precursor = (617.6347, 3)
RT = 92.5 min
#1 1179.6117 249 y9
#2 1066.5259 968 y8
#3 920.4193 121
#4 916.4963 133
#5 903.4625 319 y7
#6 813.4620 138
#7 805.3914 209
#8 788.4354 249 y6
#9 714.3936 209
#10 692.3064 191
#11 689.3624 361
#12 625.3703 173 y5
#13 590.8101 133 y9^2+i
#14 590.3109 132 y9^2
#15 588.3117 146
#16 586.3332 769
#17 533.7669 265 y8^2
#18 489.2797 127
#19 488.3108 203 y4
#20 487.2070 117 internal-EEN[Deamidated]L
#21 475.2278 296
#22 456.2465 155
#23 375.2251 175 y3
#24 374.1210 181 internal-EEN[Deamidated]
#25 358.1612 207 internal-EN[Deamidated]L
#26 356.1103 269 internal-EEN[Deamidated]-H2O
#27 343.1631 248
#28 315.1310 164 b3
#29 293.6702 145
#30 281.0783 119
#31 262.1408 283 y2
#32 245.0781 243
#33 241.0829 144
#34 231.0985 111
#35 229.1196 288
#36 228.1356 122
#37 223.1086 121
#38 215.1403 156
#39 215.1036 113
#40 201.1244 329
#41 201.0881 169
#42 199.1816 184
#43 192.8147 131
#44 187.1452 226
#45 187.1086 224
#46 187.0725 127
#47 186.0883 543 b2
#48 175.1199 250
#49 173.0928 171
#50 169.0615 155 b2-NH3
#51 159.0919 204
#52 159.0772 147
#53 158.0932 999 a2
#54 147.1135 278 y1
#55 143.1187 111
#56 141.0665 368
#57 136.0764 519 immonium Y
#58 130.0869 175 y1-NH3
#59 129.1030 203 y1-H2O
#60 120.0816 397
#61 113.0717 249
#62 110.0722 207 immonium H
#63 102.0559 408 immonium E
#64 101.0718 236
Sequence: NAEEN[Deamidated]LIYDYHLIDK (confidence 98%)
Modifications: deamidation on N5 | Formula: C83H123N19O29 | Theoretical neutral mass: 1849.8734 Da | Intensity explained: 48% | Cleavages seen: 11 of 14 | Stretches of unproven order: N1-A2, E4-L6

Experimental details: Sample source (organism): Homo sapiens. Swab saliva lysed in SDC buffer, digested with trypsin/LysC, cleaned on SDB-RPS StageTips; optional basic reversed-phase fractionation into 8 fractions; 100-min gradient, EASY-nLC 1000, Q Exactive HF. The protease here was trypsin. Note that fragmentation was by HCD.